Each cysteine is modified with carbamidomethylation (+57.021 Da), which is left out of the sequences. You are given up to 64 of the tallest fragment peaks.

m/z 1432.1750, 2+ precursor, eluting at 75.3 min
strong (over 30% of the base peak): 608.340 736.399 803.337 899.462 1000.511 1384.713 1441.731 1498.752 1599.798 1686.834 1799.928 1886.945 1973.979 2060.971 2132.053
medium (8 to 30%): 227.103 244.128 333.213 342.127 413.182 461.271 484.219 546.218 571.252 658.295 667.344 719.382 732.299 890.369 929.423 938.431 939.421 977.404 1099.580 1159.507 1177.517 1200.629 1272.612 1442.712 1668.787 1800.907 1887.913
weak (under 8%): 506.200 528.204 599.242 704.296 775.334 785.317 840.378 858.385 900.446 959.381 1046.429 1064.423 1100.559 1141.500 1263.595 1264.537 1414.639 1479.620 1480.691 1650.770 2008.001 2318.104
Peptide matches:
#1 GFDPEWASSSLSTGGPSTVTYQFGASVK, 99%
Chemical formula: C128H187N31O44
Error: +0.2 ppm
Share of listed intensity explained: 76%
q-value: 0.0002
Source protein: Outer membrane protein (PBR_0732, D8DT53)
Species: Segatella baroniae
Precursor neutral mass: 2862.335 Da
Order taken from the database: G1-D3, P4-E5, P16-S17, G24-A25, S26-K28
Assignments: 227.103 = int(PE) | 333.213 = y3 | 342.127 = int(DPE) | 413.182 = int(PEW) | 461.271 = y5 | 484.219 = int(PEWA) | 528.204 = b5-H2O | 546.218 = b5 | 571.252 = int(PEWAS) | 608.340 = y6 | 732.299 = b6 | 736.399 = y7 | 803.337 = b7 | 890.369 = b8 | 899.462 = y8 | 959.381 = b9-H2O | 977.404 = b9 | 1000.511 = y9 | 1046.429 = b10-H2O | 1064.423 = b10 | 1099.580 = y10 | 1159.507 = b11-H2O | 1177.517 = b11 | 1200.629 = y11 | 1264.537 = b12 | 1272.612 = y25++ | 1384.713 = y13 | 1441.731 = y14 | 1498.752 = y15 | 1599.798 = y16 | 1686.834 = y17 | 1799.928 = y18 | 1886.945 = y19 | 1973.979 = y20 | 2132.053 = y22

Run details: This sample is of Segatella baroniae B14 origin. Recorded for this sample: strain: B14; material: cells; medium: M2-B. For digestion, trypsin was used. Instrument and fragmentation method: Q Exactive HF, HCD.